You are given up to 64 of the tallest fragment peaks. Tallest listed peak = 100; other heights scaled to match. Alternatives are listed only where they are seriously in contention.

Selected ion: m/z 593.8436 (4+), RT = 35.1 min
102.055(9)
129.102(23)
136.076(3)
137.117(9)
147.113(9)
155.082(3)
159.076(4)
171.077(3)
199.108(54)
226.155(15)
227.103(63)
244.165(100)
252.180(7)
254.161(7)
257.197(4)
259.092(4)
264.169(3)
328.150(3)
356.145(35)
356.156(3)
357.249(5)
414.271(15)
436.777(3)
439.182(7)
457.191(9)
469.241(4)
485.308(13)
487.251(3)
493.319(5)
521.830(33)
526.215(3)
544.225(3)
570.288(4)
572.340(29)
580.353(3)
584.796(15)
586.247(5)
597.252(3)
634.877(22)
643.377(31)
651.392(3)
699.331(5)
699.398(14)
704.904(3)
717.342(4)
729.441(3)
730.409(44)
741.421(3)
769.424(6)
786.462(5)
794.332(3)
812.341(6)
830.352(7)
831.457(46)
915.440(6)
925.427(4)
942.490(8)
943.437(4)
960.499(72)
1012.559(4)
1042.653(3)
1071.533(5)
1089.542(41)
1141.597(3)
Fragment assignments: 147.113 is y1 +K, 244.165 is y2 +P, 357.249 is y3 +L, 414.271 is y4 +G, 485.308 is y5 +A, 572.340 is y6 +S, 643.377 is y7 +A, 730.409 is y8 +S, 831.457 is y9 +T, 960.499 is y10 +E, 1089.542 is y11 +E, 257.197 is b2 +KK, 129.102 is b2^2, 226.155 is y2-H2O, 942.490 is y10-H2O, 1071.533 is y11-H2O, 159.076 is int. SA, 254.161 is int. PR, 259.092 is int. EE, 102.055 is Imm-E
Peptide: KKKPRPPPALGLEETSASAGLPK
P(correct): 90%
Mods: none
Elemental formula: C106H182N30O31
Monoisotopic mass: 2371.3587 Da
Precursor error: -5.7 ppm
Backbone bonds with an ion: 12 of 22
Taxon: Homo sapiens
Observed mass: 2371.345 Da
Residues whose order the peaks leave open: K3-L12

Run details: Derived from Homo sapiens. Sample conditions: strain: HEK293; material: cells; method: SILAC labelling; fraction: 01. Fragmentation | HCD.